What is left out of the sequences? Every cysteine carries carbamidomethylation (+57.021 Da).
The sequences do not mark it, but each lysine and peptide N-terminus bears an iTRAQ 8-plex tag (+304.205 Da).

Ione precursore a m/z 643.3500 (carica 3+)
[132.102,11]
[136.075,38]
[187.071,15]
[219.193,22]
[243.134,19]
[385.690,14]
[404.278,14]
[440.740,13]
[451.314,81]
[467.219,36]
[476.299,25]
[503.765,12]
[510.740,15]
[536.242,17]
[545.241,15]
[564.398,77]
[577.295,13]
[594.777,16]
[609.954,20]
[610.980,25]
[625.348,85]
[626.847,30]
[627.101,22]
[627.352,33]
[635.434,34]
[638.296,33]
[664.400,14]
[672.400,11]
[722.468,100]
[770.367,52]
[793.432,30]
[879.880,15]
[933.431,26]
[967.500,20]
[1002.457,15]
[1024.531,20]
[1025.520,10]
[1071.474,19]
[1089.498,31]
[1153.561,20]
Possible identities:
#1 AGS[Phospho]VAYSSVSAIK (prob. 0.98)
Modifications: phosphorylation on S3
Theoretical neutral mass: 1927.0277 Da
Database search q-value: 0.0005
From protein: ABC transmembrane type-1 domain-containing protein (PTTT1_LOCUS41028, A0A8J9TUR2)
Residues: 226-238
Taxon: Phaeodactylum tricornutum
Precursor neutral mass: 1927.028 Da
Fragment matches:
451.314	y1
564.398	y2
635.434	y3
722.468	y4
770.367	b5
933.431	b6
1002.457	b7-18
136.075	imm Y

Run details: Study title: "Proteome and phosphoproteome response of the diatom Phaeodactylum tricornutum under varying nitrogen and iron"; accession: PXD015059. This sample is of Phaeodactylum tricornutum origin. Peptides were generated by digestion with trypsin. Analysis was carried out on LTQ Orbitrap Velos.